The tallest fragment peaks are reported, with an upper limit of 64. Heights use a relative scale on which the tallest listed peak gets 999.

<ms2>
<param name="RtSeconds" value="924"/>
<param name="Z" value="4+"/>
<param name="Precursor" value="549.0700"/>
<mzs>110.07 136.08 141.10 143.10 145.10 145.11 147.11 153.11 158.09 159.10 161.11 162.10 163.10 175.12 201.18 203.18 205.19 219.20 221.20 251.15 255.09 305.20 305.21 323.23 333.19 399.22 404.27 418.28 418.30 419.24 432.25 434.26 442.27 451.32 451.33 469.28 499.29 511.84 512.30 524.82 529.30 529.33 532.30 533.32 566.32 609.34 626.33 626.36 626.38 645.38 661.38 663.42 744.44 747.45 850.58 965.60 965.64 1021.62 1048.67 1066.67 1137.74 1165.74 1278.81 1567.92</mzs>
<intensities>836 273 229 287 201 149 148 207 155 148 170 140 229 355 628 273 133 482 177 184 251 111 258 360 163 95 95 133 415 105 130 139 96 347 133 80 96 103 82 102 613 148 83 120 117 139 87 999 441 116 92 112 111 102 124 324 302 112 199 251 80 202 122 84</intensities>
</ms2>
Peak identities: 175.12 -> y1; 333.19 -> y3; 432.25 -> y4; 529.30 -> y5; 626.36 -> y6; 418.30 -> b1; 850.58 -> b2; 965.64 -> b3; 1066.67 -> b4; 1165.74 -> b5; 1278.81 -> b6; 1567.92 -> b9; 158.09 -> y1-NH3; 609.34 -> y6-NH3; 1048.67 -> b4-H2O; 524.82 -> b4-H2O(2+); 1137.74 -> a5; 305.21 -> tag ion
Peptide: [iTRAQ8plex]-IK[iTRAQ8plex]DTVISSDPPVSAR - 0.99
PTMs: an iTRAQ 8-plex tag on the N-terminus and an iTRAQ 8-plex tag on K2 | Monoisotopic mass: 2192.2626 Da | Source protein: Alpha/beta hydrolase fold-3 domain-containing protein (Ahy_B10g103163, A0A444X3C5) | Taxon: Arachis hypogaea | Stretches of unproven order: S7-D9, S13-A14

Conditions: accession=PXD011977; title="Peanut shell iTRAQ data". Species: Arachis hypogaea. Recorded for this sample: run type: fraction series; material: shell; extract: high-pH reversed-phase peptide fraction; itraq channels: mixed treatment conditions. The protein sample was treated with trypsin for digestion. Acquisition was done on TripleTOF 5600.